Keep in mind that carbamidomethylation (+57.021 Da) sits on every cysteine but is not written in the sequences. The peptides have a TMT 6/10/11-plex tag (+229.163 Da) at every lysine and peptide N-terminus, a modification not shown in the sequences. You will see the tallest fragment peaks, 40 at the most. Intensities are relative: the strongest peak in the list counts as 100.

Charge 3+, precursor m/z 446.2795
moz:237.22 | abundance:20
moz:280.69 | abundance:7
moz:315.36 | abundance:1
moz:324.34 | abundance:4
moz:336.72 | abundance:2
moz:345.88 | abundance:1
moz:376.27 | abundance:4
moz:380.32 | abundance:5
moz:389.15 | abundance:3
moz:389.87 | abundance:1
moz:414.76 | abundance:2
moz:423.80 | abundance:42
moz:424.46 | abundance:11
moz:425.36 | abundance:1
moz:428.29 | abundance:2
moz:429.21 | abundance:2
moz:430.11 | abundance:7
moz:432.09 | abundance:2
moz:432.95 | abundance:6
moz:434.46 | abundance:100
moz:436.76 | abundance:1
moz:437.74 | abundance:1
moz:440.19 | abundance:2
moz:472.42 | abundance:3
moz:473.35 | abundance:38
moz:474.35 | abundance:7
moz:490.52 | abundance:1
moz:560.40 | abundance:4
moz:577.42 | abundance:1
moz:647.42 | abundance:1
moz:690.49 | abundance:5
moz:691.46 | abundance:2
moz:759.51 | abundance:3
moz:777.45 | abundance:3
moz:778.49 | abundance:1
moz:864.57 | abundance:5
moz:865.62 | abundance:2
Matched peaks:
y1+ +K: 376.27
y2+ +P: 473.35
y2++: 237.22
y3+ +S: 560.40
y3++: 280.69
y4+ +S: 647.42
y4++: 324.34
y6++ +SI: 424.46
b4+: 690.49
b5+ +S: 777.45
b6+ +S: 864.57
b6++: 432.95
b5-H2O+: 759.51
b5-H2O++: 380.32
b6-H2O++: 423.80
y2+ isotope: 474.35
b4+ isotope: 691.46
b5+ isotope: 778.49
b6+ isotope: 865.62
Peptide matches:
1. FLSISSPK 99%
Modified residues: only the fixed ones
Elemental formula: C57[13C]8H107N11[15N]2O16
Mass error: -0.1 ppm
Cleavages seen: 5 of 7
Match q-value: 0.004
Order not fixed by the main ion series: F1-L2, S3-I4

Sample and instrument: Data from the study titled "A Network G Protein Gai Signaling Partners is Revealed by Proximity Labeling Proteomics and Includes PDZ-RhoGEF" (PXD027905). Organism of origin: Homo sapiens. The enzyme used for digestion was trypsin. MS instrument: Orbitrap Fusion | fragmentation: CID. Fragment masses are of low resolution, good to about 0.5 m/z.